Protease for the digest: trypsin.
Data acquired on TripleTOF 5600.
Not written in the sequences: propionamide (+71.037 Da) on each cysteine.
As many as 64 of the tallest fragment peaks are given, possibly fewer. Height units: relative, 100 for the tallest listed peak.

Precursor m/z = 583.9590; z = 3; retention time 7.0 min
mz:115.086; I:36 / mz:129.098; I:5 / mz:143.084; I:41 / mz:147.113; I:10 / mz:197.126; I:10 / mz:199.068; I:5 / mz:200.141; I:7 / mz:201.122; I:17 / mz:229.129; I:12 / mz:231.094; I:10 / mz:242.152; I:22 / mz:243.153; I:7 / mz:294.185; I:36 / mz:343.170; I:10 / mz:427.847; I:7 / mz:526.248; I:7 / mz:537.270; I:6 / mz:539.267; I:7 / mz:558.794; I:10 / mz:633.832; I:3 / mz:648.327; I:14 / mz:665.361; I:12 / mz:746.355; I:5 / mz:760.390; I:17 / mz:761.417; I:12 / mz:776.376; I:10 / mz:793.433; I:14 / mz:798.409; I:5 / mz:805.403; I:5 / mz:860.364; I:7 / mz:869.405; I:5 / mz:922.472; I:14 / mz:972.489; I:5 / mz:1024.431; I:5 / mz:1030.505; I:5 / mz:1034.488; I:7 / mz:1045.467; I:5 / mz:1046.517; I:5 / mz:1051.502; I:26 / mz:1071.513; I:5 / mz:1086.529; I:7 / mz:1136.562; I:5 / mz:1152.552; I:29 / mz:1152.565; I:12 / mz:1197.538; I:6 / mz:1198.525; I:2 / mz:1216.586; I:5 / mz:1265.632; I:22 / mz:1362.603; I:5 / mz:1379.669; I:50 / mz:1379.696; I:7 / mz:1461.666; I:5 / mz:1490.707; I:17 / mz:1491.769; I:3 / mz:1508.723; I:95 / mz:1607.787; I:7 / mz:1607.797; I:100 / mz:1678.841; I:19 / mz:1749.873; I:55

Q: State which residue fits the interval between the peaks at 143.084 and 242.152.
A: Observed difference: 99.068. Matching residue: valine (V). Residue mass: 99.068.

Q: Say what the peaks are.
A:
147.11 → y1
294.19 → y2
537.27 → y4
665.36 → y5
793.43 → y6
922.47 → y7
1051.50 → y8
526.25 → y8^2
1152.55 → y9
1265.63 → y10
1379.67 → y11
1508.72 → y12
1607.79 → y13
1678.84 → y14
143.08 → b2
242.15 → b3
648.33 → y5-NH3
1034.49 → y8-NH3
1490.71 → y12-H2O
746.36 → y12-NH3^2
115.09 → a2
1749.87 → precursor

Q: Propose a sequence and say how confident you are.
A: AAVENLTEEQKNEFK
Certainty: confident, 99%
Could also be: none

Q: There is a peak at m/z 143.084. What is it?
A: The m/z 143.084 peak is b2, meaning the first 2 residues (AA), charge 1+.